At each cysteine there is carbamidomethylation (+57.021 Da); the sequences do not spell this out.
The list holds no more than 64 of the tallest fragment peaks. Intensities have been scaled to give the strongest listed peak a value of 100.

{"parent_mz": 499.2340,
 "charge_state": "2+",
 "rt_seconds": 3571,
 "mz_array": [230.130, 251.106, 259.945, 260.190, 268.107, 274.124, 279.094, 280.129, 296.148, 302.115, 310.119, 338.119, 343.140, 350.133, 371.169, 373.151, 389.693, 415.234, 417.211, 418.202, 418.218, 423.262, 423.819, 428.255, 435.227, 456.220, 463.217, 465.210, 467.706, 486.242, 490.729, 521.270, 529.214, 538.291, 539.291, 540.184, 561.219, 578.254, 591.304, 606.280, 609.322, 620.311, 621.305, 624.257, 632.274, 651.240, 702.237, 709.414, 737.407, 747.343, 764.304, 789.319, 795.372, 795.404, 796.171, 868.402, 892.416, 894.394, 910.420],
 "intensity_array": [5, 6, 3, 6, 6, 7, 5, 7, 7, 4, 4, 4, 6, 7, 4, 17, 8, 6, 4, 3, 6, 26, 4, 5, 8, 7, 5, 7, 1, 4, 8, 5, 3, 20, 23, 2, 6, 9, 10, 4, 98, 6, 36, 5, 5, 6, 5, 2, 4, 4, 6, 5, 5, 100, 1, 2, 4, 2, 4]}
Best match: SDWADYLK [confident]
Molecular formula: C46H64N10O15 | Theoretical neutral mass: 996.4553 Da | Precursor mass error: -1.8 ppm | Backbone bonds with an ion: 5 of 7 | Protein's organism: Flavobacterium johnsoniae | Order taken from the database: Y6-K8
Labelled peaks: 795.404 -> y6, 609.322 -> y5, 423.262 -> y3, 538.291 -> y4, 373.151 -> internal DWA, 591.304 -> y5-H2O, 490.729 -> precursor-NH3^2, 389.693 -> y6-NH3^2, 350.133 -> internal ADY, 521.270 -> y4-NH3, 463.217 -> internal ADYL, 892.416 -> y7-H2O, 302.115 -> internal DW, 910.420 -> y7

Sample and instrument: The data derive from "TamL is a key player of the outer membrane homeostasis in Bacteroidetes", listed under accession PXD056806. Organism: Flavobacterium johnsoniae. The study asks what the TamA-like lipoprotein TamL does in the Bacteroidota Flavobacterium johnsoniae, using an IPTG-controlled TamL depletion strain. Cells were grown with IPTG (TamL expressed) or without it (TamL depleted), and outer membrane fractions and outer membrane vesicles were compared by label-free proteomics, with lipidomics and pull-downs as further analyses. Experimental condition: medium: CYE medium. Protein digestion was performed with trypsin. Recorded on timsTOF Pro.